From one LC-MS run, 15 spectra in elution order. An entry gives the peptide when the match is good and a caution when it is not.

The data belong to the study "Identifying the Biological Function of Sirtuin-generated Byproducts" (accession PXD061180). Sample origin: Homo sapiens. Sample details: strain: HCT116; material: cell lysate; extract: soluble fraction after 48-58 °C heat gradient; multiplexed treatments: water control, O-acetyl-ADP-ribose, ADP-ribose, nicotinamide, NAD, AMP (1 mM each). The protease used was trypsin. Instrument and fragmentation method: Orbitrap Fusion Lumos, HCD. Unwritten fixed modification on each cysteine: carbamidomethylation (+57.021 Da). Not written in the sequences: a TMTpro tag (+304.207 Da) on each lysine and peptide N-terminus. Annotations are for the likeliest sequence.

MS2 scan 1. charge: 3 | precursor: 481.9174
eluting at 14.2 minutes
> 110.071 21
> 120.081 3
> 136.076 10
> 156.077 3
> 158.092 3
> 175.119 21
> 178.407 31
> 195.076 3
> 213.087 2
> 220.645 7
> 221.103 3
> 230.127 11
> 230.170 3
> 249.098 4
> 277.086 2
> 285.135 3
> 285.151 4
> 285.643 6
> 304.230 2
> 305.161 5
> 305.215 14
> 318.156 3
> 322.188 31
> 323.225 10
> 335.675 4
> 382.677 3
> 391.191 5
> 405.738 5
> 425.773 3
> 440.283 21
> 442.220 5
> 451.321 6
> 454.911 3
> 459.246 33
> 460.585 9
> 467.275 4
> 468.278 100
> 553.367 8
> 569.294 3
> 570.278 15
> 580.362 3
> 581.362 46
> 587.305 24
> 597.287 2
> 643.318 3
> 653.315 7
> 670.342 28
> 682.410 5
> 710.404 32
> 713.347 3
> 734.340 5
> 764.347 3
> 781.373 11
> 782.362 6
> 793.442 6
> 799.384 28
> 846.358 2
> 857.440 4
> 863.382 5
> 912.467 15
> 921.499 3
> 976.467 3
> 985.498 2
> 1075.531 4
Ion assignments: 175.12 = y1 | 322.19 = y2 | 459.25 = y3 | 230.13 = y3(2+) | 587.31 = y4 | 734.34 = y5 | 863.38 = y6 | 976.47 = y7 | 468.28 = b1 | 581.36 = b2 | 710.40 = b3 | 857.44 = b4 | 985.50 = b5 | 158.09 = y1-NH3 | 305.16 = y2-NH3 | 442.22 = y3-NH3 | 569.29 = y4-H2O | 570.28 = y4-NH3 | 285.64 = y4-NH3(2+) | 670.34 = y5-CH4SO | 799.38 = y6-CH4SO | 846.36 = y6-NH3 | 912.47 = y7-CH4SO | 793.44 = b4-CH4SO | 921.50 = b5-CH4SO | 440.28 = a1 | 553.37 = a2 | 682.41 = a3 | 460.59 = parent-CH4SO(3+) | 277.09 = int. EM(ox) | 285.14 = int. HF | 110.07 = immonium H | 120.08 = immonium F | 136.08 = immonium Y | 305.22 = intact tag
Sequence: YIEM(ox)QHFR
Confidence: 0.99
Modified residues: oxidation on M4
Molecular formula: C59[13C]7H99N15[15N]2O17S
Monoisotopic mass: 1442.7301 Da
Error: +0.2 ppm
Cleavages seen: 7 of 7
Order taken from the database: none

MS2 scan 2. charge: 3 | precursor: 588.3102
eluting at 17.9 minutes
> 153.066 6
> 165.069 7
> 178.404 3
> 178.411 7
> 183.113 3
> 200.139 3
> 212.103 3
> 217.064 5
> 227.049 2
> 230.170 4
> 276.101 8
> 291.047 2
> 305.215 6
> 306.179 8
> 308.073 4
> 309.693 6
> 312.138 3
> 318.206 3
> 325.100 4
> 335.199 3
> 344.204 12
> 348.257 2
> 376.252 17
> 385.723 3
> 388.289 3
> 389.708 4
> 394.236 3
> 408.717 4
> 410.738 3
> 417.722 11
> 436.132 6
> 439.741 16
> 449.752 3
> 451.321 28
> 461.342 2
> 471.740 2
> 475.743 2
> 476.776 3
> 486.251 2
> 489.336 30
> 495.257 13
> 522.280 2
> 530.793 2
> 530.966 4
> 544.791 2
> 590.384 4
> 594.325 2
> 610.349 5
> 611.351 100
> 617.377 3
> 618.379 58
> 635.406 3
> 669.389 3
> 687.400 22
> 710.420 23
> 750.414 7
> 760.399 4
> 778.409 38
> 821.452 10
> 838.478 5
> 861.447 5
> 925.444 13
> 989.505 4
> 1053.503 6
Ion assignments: 451.32 = y1 | 611.35 = y2 | 306.18 = y2(2+) | 710.42 = y3 | 838.48 = y4 | 376.25 = b1 | 489.34 = b2 | 618.38 = b3 | 778.41 = b4 | 925.44 = b5 | 1053.50 = b6 | 594.33 = y2-NH3 | 821.45 = y4-NH3 | 760.40 = b4-H2O | 861.45 = b5-CH4SO | 989.51 = b6-CH4SO | 348.26 = a1 | 461.34 = a2 | 590.38 = a3 | 750.41 = a4 | 276.10 = int. M(ox)Q | 308.07 = int. CM(ox) | 436.13 = int. CM(ox)Q | 305.22 = intact tag
Sequence: ALECM(ox)QVCK
Confidence: 0.99
Modified residues: oxidation on M5
Molecular formula: C61[13C]14H129N15[15N]4O22S3
Monoisotopic mass: 1761.9073 Da
Error: +0.8 ppm
Cleavages seen: 8 of 8
Order taken from the database: none

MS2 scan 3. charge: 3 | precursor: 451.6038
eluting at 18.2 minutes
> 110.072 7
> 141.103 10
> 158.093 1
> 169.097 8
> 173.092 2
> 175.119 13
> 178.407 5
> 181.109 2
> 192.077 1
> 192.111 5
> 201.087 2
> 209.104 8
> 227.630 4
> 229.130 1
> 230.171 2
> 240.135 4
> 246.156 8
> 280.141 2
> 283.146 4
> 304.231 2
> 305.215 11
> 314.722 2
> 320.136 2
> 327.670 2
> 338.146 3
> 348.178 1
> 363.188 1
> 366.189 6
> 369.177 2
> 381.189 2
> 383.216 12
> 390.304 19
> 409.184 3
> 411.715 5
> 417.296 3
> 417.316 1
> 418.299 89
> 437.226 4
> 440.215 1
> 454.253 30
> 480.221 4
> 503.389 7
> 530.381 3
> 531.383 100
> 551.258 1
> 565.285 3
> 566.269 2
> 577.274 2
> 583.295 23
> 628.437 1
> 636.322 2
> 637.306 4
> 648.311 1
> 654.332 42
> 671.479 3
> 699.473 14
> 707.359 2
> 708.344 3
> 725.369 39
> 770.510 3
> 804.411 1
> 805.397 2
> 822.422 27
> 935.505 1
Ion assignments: 175.12 = y1 | 246.16 = y2 | 383.22 = y3 | 192.11 = y3(2+) | 454.25 = y4 | 227.63 = y4(2+) | 583.30 = y5 | 654.33 = y6 | 327.67 = y6(2+) | 725.37 = y7 | 363.19 = y7(2+) | 822.42 = y8 | 411.72 = y8(2+) | 935.51 = y9 | 418.30 = b1 | 531.38 = b2 | 628.44 = b3 | 699.47 = b4 | 770.51 = b5 | 158.09 = y1-NH3 | 229.13 = y2-NH3 | 366.19 = y3-NH3 | 437.23 = y4-NH3 | 565.29 = y5-H2O | 566.27 = y5-NH3 | 283.15 = y5-H2O(2+) | 636.32 = y6-H2O | 637.31 = y6-NH3 | 707.36 = y7-H2O | 708.34 = y7-NH3 | 804.41 = y8-H2O | 805.40 = y8-NH3 | 390.30 = a1 | 503.39 = a2 | 671.48 = a4 | 141.10 = int. PA-CO | 169.10 = int. PA | 173.09 = int. AE-CO | 181.11 = int. AH-CO | 201.09 = int. AE | 209.10 = int. AH | 240.14 = int. PAA | 280.14 = int. AHA | 320.14 = int. EAH-H2O | 338.15 = int. EAH | 369.18 = int. PAAE | 409.18 = int. AEAH | 440.22 = int. PAAEA | 577.27 = int. PAAEAH | 110.07 = immonium H | 305.22 = intact tag
Sequence: LLPAAEAHAR
Confidence: 0.99
Modified residues: only the fixed ones
Molecular formula: C54[13C]7H102N16[15N]2O16
Monoisotopic mass: 1351.7897 Da
Error: -0.1 ppm
Cleavages seen: 9 of 9
Order taken from the database: none

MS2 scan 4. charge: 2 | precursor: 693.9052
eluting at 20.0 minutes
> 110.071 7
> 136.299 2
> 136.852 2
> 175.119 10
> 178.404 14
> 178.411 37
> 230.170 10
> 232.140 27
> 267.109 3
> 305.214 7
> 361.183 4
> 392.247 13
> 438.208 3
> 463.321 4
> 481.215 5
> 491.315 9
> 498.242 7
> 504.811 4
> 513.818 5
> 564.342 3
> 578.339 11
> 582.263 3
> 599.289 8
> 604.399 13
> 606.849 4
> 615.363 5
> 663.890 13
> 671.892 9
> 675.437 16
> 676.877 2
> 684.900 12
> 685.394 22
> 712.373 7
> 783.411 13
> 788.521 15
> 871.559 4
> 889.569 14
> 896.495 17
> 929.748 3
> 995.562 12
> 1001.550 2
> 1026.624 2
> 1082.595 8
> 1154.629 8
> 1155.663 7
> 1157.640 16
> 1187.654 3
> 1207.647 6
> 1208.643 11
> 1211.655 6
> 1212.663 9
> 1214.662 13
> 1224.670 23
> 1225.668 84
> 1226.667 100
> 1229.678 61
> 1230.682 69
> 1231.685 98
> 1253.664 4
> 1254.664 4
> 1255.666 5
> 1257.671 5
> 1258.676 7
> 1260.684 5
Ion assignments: 175.12 = y1 | 232.14 = y2 | 361.18 = y3 | 498.24 = y4 | 599.29 = y5 | 712.37 = y6 | 783.41 = y7 | 896.50 = y8 | 995.56 = y9 | 392.25 = b1 | 491.32 = b2 | 604.40 = b3 | 675.44 = b4 | 788.52 = b5 | 889.57 = b6 | 1026.62 = b7 | 513.82 = b7(2+) | 1155.66 = b8 | 578.34 = b8(2+) | 606.85 = b9(2+) | 481.22 = y4-NH3 | 582.26 = y5-NH3 | 871.56 = b6-H2O | 504.81 = b7-H2O(2+) | 463.32 = a2 | 684.90 = parent-H2O(2+) | 685.39 = parent-NH3(2+) | 110.07 = immonium H | 305.21 = intact tag
Sequence: SVLALTHEGR
Confidence: 0.99
Modified residues: only the fixed ones
Molecular formula: C54[13C]7H104N16[15N]2O18
Monoisotopic mass: 1385.7952 Da
Error: +0.5 ppm
Cleavages seen: 9 of 9
Order taken from the database: none

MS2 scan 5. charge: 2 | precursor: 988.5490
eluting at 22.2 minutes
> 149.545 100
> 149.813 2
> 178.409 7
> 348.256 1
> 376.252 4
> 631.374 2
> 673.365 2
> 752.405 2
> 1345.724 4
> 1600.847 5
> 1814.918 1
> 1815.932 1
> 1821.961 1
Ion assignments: 752.41 = y8 | 1345.72 = y15 | 673.37 = y15(2+) | 1600.85 = y18 | 376.25 = b1 | 631.37 = b4 | 348.26 = a1
Sequence: APSAPPGTGALPPAAPSGR
Confidence: 0.60

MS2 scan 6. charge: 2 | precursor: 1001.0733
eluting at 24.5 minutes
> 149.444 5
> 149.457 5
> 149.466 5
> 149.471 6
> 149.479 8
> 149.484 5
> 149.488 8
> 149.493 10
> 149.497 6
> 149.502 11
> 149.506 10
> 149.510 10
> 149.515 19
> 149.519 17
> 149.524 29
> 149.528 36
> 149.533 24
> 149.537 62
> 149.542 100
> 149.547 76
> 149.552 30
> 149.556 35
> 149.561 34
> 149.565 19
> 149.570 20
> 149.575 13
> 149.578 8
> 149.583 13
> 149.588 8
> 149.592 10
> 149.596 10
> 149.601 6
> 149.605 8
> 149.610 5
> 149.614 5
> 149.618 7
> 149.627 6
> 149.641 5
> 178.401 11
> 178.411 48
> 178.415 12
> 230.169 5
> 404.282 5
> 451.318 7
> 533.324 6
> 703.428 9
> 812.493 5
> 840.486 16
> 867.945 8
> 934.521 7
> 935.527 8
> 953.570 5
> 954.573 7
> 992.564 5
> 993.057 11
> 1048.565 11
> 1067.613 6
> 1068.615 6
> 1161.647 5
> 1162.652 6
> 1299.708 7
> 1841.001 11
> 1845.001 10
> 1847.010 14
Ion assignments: 451.32 = y1 | 934.52 = y7 | 1048.57 = y8 | 1161.65 = y9 | 404.28 = b1 | 533.32 = b2 | 703.43 = b4 | 840.49 = b5 | 953.57 = b6 | 1067.61 = b7 | 812.49 = a5 | 992.56 = parent-NH3(2+) | 935.53 = y7 iso1 | 993.06 = parent-NH3(2+) iso1 | 1068.62 = b7 iso1 | 1162.65 = y9 iso1
Sequence: VEGLHINGPTGGNK
Confidence: 0.90
Modified residues: only the fixed ones
Molecular formula: C75[13C]14H147N21[15N]4O26
Monoisotopic mass: 2000.1300 Da
Error: +1.0 ppm
Cleavages seen: 7 of 13
Order taken from the database: G3-L4, G8-N13

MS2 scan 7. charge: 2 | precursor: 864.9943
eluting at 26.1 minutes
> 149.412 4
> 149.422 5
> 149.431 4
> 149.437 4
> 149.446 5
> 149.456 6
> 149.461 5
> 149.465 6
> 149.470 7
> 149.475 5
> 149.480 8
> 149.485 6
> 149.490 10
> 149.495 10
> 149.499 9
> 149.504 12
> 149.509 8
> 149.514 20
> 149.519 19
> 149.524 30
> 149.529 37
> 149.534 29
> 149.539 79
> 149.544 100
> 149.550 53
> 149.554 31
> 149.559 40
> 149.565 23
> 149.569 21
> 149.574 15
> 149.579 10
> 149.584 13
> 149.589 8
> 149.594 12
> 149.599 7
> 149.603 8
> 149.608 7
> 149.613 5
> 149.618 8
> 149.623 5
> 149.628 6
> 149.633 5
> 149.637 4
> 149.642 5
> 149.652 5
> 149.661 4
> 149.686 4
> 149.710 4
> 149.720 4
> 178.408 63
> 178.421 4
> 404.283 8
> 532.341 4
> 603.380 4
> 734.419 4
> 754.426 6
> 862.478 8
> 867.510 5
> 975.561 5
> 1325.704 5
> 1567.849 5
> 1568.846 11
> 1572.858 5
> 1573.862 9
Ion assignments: 754.43 = y4 | 867.51 = y5 | 1325.70 = y9 | 404.28 = b1 | 532.34 = b2 | 603.38 = b3 | 734.42 = b4 | 862.48 = b5 | 975.56 = b6
Sequence: VQAMQISSEK
Confidence: 0.90
Modified residues: only the fixed ones
Molecular formula: C62[13C]14H131N15[15N]4O23S
Monoisotopic mass: 1727.9737 Da
Error: +0.2 ppm
Cleavages seen: 6 of 9
Order taken from the database: S7-K10

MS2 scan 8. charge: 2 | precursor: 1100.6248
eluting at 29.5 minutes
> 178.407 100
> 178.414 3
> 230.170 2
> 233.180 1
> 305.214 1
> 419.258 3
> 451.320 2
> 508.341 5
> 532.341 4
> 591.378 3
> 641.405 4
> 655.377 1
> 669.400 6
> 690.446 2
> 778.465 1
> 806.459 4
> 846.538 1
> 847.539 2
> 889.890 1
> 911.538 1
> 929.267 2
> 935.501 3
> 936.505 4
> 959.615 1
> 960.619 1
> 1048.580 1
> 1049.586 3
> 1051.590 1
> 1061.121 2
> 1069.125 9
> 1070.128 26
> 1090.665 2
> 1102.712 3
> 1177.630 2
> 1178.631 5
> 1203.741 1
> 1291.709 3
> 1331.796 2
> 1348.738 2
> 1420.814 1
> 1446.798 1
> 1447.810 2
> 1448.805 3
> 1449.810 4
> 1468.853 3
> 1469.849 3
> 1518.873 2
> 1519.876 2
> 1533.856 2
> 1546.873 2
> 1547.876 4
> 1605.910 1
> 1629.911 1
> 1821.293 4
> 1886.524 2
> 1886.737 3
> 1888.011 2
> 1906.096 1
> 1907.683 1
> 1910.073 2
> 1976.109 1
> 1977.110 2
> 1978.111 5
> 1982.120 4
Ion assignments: 451.32 = y1 | 508.34 = y2 | 655.38 = y3 | 419.26 = b1 | 532.34 = b2 | 669.40 = b3 | 806.46 = b4 | 935.50 = b5 | 1048.58 = b6 | 1177.63 = b7 | 1446.80 = b10 | 591.38 = y3-CH4SO | 690.45 = y4-CH4SO | 846.54 = y6-CH4SO | 959.62 = y7-CH4SO | 641.41 = a3 | 778.47 = a4 | 305.21 = intact tag | 1447.81 = b10 iso1 | 1448.81 = b10 iso2 | 1449.81 = b10 iso3
Sequence: NLHHELELGVVM(ox)GK
Confidence: 0.90
Modified residues: oxidation on M12
Molecular formula: C85[13C]14H164N22[15N]4O27S
Monoisotopic mass: 2199.2331 Da
Error: +0.9 ppm
Cleavages seen: 11 of 13
Order taken from the database: L8-V10

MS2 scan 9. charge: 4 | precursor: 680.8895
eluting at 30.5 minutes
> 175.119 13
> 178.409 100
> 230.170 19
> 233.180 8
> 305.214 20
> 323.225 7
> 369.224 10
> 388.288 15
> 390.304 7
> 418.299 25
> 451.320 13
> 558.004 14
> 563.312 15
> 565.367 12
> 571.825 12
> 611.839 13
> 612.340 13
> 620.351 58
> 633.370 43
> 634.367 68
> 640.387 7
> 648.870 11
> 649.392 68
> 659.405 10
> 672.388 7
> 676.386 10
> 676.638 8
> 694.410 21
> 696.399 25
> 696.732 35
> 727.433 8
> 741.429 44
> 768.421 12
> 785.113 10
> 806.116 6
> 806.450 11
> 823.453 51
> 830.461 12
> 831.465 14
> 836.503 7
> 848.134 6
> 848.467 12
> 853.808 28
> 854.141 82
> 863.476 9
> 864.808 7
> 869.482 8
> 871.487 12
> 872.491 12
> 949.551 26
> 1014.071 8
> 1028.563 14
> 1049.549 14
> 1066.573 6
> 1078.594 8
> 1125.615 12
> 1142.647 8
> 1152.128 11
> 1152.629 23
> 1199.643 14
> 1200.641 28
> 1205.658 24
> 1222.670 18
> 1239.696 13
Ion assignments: 175.12 = y1 | 369.22 = y3 | 634.37 = y6 | 1142.65 = y11 | 571.83 = y11(2+) | 1239.70 = y12 | 620.35 = y12(2+) | 836.50 = y13(2+) | 558.00 = y13(3+) | 949.55 = y15(2+) | 633.37 = y15(3+) | 1014.07 = y16(2+) | 676.39 = y16(3+) | 1078.59 = y17(2+) | 1152.13 = y18(2+) | 768.42 = y18(3+) | 418.30 = b1 | 565.37 = b2 | 694.41 = b3 | 823.45 = b4 | 1049.55 = b6 | 741.43 = b7(2+) | 696.40 = b13(3+) | 830.46 = y8-NH3 | 1028.56 = y10-NH3 | 1125.62 = y11-NH3 | 563.31 = y11-NH3(2+) | 1222.67 = y12-NH3 | 611.84 = y12-NH3(2+) | 390.30 = a1 | 676.64 = parent-NH3(4+) | 659.41 = int. PEK | 305.21 = intact tag | 612.34 = y12-NH3(2+) iso1 | 696.73 = b13(3+) iso1 | 1152.63 = y18(2+) iso1
Sequence: LFEEPEKPPPTGRPPAPPR
Confidence: 0.99
Modified residues: only the fixed ones
Molecular formula: C113[13C]14H200N28[15N]4O33
Monoisotopic mass: 2719.5307 Da
Error: -0.7 ppm
Cleavages seen: 10 of 18
Order taken from the database: P5-E6, P9-R13, P14-A16

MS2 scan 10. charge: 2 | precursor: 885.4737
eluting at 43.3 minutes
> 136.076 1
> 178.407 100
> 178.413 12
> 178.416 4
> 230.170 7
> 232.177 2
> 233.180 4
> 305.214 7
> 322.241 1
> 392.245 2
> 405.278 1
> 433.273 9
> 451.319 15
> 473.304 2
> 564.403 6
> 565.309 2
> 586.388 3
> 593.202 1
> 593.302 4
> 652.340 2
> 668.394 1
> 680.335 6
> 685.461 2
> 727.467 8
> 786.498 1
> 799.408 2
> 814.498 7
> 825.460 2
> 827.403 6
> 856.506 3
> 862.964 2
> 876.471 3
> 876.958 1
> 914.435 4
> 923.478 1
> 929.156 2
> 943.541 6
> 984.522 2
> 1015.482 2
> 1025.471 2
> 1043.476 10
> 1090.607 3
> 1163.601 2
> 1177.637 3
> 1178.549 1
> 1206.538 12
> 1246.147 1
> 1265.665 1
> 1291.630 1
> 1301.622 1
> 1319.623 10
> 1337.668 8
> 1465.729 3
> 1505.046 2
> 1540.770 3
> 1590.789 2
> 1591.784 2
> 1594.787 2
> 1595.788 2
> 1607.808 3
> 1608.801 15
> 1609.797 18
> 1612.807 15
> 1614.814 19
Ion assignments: 451.32 = y1 | 564.40 = y2 | 727.47 = y3 | 856.51 = y4 | 943.54 = y5 | 1090.61 = y6 | 1177.64 = y7 | 1337.67 = y8 | 433.27 = b1 | 593.30 = b2 | 680.34 = b3 | 827.40 = b4 | 914.44 = b5 | 1043.48 = b6 | 1206.54 = b7 | 1319.62 = b8 | 1025.47 = b6-H2O | 1301.62 = b8-H2O | 405.28 = a1 | 565.31 = a2 | 652.34 = a3 | 799.41 = a4 | 1015.48 = a6 | 1178.55 = a7 | 1291.63 = a8 | 876.47 = parent-H2O(2+) | 876.96 = parent-NH3(2+) | 136.08 = immonium Y | 305.21 = intact tag
Sequence: QCSFSEYLK
Confidence: 0.99
Modified residues: only the fixed ones
Molecular formula: C67[13C]14H126N14[15N]4O23S
Monoisotopic mass: 1768.9315 Da
Error: +0.8 ppm
Cleavages seen: 8 of 8
Order taken from the database: none

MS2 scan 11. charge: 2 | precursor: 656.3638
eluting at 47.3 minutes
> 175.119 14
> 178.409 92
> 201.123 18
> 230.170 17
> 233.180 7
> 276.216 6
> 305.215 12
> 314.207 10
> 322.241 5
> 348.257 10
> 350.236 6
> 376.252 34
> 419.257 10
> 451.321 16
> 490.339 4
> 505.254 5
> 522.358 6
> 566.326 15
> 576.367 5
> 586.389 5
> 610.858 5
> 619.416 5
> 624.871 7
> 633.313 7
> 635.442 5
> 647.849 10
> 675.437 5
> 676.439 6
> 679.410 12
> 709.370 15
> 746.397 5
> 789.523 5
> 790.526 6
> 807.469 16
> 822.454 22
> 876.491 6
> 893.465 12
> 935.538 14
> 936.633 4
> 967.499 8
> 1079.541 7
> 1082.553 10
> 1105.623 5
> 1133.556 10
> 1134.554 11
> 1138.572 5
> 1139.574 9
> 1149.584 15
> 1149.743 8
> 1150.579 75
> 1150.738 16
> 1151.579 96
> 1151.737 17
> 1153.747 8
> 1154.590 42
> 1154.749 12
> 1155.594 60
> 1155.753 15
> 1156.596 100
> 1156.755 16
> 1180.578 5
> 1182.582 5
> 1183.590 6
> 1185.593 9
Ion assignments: 175.12 = y1 | 505.25 = y4 | 633.31 = y5 | 746.40 = y6 | 893.47 = y7 | 419.26 = b1 | 566.33 = b2 | 679.41 = b3 | 807.47 = b4 | 967.50 = b5 | 647.85 = parent-NH3(2+) | 305.22 = intact tag
Sequence: NFLQCLGR
Confidence: 0.90
Modified residues: only the fixed ones
Molecular formula: C51[13C]7H95N15[15N]2O15S
Monoisotopic mass: 1310.7090 Da
Error: +3.1 ppm
Cleavages seen: 6 of 7
Order taken from the database: L6-G7

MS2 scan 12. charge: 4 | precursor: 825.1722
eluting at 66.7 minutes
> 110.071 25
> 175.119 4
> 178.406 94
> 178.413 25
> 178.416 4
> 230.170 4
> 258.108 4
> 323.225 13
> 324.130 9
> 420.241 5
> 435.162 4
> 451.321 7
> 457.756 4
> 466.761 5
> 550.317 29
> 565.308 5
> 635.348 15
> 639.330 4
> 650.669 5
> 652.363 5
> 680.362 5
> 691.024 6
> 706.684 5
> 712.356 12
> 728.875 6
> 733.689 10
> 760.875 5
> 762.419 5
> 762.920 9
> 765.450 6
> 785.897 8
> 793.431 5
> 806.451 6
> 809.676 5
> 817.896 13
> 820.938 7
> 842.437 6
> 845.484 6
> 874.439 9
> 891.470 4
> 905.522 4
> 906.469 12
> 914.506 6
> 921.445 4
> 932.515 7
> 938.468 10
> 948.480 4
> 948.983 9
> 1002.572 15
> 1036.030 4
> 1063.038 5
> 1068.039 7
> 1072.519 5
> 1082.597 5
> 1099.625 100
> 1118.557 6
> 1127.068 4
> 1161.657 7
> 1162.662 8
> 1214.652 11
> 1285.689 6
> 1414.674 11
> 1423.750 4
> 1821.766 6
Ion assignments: 175.12 = y1 | 565.31 = y4 | 806.45 = y6 | 905.52 = y7 | 1002.57 = y8 | 1099.63 = y9 | 550.32 = y9(2+) | 1214.65 = y10 | 1285.69 = y11 | 420.24 = b1 | 680.36 = b3 | 639.33 = b8(2+) | 760.88 = b10(2+) | 817.90 = b11(2+) | 874.44 = b12(2+) | 938.47 = b13(2+) | 733.69 = b16(3+) | 1082.60 = y9-NH3 | 652.36 = a3 | 324.13 = int. HAD | 110.07 = immonium H
Sequence: DLM(ox)LM(ox)SHLQDNIQHADPPVQILYNR
Confidence: 0.99
Modified residues: oxidation on M3 and oxidation on M5
Molecular formula: C137[13C]7H230N38[15N]2O44S2
Monoisotopic mass: 3296.6607 Da
Error: -0.3 ppm
Cleavages seen: 15 of 24
Order taken from the database: L2-M3, L4-L8, Q9-D10, Q20-I21, L22-N24

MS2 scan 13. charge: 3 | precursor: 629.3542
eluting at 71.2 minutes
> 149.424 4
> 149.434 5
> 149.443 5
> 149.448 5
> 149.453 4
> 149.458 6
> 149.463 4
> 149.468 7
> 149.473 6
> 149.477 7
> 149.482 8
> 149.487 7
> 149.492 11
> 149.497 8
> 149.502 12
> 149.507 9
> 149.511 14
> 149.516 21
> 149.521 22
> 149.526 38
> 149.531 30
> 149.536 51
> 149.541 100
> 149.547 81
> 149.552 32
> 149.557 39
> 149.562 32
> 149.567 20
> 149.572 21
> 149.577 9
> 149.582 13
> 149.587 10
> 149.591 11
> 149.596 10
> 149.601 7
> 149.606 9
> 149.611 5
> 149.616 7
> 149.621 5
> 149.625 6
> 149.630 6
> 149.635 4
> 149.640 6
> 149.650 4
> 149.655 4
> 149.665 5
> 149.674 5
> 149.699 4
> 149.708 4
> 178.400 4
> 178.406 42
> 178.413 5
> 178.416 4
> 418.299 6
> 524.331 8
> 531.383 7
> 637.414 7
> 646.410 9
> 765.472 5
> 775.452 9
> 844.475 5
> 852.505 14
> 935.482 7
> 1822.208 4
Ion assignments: 524.33 = y4 | 637.41 = y5 | 765.47 = y6 | 852.51 = y7 | 418.30 = b1 | 531.38 = b2 | 646.41 = b3 | 775.45 = b4 | 935.48 = b5
Sequence: LIDECVSQIVLHR
Confidence: 0.90
Modified residues: only the fixed ones
Molecular formula: C76[13C]7H141N21[15N]2O24S
Monoisotopic mass: 1885.0416 Da
Error: -0.4 ppm
Cleavages seen: 9 of 12
Order taken from the database: V10-R13

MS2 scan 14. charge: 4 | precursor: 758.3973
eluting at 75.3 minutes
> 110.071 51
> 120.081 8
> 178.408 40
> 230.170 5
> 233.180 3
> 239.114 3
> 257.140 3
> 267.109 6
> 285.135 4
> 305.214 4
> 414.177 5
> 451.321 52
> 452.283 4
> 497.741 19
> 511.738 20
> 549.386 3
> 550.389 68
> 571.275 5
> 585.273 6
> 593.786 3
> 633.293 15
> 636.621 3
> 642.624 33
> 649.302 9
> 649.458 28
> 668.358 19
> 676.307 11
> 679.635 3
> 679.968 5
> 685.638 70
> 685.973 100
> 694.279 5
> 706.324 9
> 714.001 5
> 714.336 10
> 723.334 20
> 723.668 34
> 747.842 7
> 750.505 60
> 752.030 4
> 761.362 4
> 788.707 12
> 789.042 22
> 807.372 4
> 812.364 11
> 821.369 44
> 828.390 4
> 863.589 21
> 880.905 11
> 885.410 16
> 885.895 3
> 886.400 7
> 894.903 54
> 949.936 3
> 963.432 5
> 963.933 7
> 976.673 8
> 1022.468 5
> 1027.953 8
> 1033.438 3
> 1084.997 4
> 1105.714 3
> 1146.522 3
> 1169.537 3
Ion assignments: 451.32 = y1 | 550.39 = y2 | 649.46 = y3 | 750.51 = y4 | 863.59 = y5 | 976.67 = y6 | 1105.71 = y7 | 452.28 = b1 | 668.36 = b3 | 828.39 = b4 | 885.41 = b5 | 1022.47 = b6 | 511.74 = b6(2+) | 1169.54 = b7 | 585.27 = b7(2+) | 649.30 = b8(2+) | 706.32 = b9(2+) | 821.37 = b11(2+) | 894.90 = b12(2+) | 963.43 = b13(2+) | 642.62 = b13(3+) | 1027.95 = b14(2+) | 685.64 = b14(3+) | 723.33 = b15(3+) | 747.84 = b10-H2O(2+) | 812.36 = b11-H2O(2+) | 885.90 = b12-H2O(2+) | 239.11 = int. HE-CO | 257.14 = int. HF-CO | 267.11 = int. HE | 285.14 = int. HF | 414.18 = int. EFH | 110.07 = immonium H | 120.08 = immonium F | 305.21 = intact tag | 685.97 = b14(3+) iso1 | 723.67 = b15(3+) iso1 | 963.93 = b13(2+) iso1
Sequence: FTDCGHFQNTEFHELITVVK
Confidence: 0.99
Modified residues: only the fixed ones
Molecular formula: C125[13C]14H210N30[15N]4O39S
Monoisotopic mass: 3029.5566 Da
Error: +1.1 ppm
Cleavages seen: 17 of 19
Order taken from the database: T2-D3, T10-E11

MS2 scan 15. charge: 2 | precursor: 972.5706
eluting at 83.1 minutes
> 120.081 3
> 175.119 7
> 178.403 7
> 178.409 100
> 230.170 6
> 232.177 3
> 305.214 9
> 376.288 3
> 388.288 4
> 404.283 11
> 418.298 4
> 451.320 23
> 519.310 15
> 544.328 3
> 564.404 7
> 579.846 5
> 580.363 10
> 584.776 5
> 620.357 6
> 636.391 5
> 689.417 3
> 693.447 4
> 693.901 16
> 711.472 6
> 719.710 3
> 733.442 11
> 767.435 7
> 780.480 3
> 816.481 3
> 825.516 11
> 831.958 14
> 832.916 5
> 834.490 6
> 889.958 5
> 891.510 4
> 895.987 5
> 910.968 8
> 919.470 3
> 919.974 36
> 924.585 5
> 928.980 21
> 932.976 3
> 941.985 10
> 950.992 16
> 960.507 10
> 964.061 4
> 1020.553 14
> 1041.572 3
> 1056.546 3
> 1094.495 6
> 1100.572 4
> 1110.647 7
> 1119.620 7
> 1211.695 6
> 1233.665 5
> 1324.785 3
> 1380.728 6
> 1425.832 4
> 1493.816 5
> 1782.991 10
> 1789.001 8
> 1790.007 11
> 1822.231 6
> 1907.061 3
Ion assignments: 451.32 = y1 | 564.40 = y2 | 711.47 = y3 | 825.52 = y4 | 924.59 = y5 | 1110.65 = y7 | 1211.70 = y8 | 1324.79 = y9 | 1425.83 = y10 | 404.28 = b1 | 519.31 = b2 | 620.36 = b3 | 733.44 = b4 | 834.49 = b5 | 891.51 = b6 | 1020.55 = b7 | 1119.62 = b8 | 1233.67 = b9 | 1380.73 = b10 | 1493.82 = b11 | 816.48 = b5-H2O | 376.29 = a1 | 964.06 = parent-NH3(2+) | 120.08 = immonium F | 305.21 = intact tag
Sequence: VDTLTGEVNFLK
Confidence: 0.99
Modified residues: only the fixed ones
Molecular formula: C76[13C]14H148N16[15N]4O26
Monoisotopic mass: 1943.1225 Da
Error: +2.1 ppm
Cleavages seen: 11 of 11
Order taken from the database: none